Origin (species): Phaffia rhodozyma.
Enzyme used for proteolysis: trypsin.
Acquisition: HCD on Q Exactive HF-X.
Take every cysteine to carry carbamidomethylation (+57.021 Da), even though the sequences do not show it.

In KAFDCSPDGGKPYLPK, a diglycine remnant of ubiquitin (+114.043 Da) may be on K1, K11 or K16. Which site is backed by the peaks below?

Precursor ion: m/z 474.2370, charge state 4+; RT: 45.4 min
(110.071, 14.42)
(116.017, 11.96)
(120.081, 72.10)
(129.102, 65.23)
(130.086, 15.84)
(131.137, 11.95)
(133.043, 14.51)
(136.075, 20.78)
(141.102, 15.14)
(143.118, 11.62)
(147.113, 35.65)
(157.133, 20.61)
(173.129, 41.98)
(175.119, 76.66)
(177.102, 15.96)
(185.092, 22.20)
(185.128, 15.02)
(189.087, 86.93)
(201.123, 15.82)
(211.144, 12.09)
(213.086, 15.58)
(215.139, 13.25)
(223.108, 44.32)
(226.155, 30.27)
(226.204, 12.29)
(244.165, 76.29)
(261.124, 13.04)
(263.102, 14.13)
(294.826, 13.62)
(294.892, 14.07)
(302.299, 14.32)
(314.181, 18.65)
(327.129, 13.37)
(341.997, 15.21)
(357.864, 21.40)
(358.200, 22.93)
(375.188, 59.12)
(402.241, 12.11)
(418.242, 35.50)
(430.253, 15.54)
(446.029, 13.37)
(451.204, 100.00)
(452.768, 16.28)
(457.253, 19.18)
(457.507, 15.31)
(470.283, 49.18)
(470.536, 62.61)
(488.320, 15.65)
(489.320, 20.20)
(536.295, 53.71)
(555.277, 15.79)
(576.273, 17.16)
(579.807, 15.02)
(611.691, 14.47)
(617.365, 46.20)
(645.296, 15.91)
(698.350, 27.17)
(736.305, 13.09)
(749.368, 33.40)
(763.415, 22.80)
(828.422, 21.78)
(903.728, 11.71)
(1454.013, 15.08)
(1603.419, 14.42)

ion(s): b(2) at 314.181, y(10)^3+ at 357.864 and y(10)^2+ at 536.295 | fits: K1 | does not fit: K11. Supporting ion data: y(2) at 244.165, y(10)^2+ at 536.295 and y(5) at 617.365. Fit: K1, not K16. The modification is assigned to K1: K(+114.04)AFDCSPDGGKPYLPK.

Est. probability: 99%
Assigned peaks:
120.081 imm(F)
129.102 y(1)-H2O
130.086 y(1)-NH3
133.043 imm(C(cam))
136.075 imm(Y)
147.113 y(1)
226.155 y(2)-H2O
244.165 y(2)
314.181 b(2)
327.129 internal-PDGG
357.864 y(10)^3+
358.200 y(10)^3+ isotope
430.253 y(8)^2+
536.295 y(10)^2+
576.273 b(4)
579.807 y(11)^2+
617.365 y(5)
736.305 b(5)